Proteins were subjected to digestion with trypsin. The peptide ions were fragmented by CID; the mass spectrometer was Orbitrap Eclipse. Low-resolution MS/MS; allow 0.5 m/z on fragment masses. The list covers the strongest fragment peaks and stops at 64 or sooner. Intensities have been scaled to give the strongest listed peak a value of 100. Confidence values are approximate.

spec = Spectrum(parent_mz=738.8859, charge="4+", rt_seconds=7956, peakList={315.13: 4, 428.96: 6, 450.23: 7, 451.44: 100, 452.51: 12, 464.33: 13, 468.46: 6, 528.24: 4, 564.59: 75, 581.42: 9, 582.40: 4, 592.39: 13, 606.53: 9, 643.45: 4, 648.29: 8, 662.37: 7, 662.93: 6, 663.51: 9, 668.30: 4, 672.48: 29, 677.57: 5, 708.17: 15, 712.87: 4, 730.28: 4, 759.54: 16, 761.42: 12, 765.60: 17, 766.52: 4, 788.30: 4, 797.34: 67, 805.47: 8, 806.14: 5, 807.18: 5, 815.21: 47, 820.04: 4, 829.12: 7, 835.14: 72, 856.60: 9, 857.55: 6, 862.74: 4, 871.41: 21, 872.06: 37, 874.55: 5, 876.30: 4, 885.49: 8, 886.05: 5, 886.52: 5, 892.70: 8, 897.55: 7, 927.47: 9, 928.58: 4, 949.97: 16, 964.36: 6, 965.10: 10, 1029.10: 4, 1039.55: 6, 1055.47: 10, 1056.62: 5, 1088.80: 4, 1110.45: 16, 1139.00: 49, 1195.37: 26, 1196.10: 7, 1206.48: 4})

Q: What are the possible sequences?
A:
* [+304.2071]-YLC[+57.0215]DAQQC[+57.0215]ADVIWQYGLLK[+304.2071]: 99%

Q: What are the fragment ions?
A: y1 at 451.44, y1 M+1 at 452.51, b5++ at 464.33, b1 at 468.46, y2 at 564.59, b2 at 581.42, b2 M+1 at 582.40, b7++ at 592.39, y7++ at 606.53, b8++ at 672.48, y3 at 677.57, b9++ at 708.17, b10++ at 765.60, y11++ at 805.47, b11++ at 815.21, b4 at 856.60, b4 M+1 at 857.55, b12++ at 871.41, y12++ at 885.49, y5 at 897.55, b5 at 927.47, b5 M+1 at 928.58, y13++ at 949.97, b6 at 1055.47, b6 M+1 at 1056.62, b15++ at 1110.45, b16++ at 1139.00, b17++ at 1195.37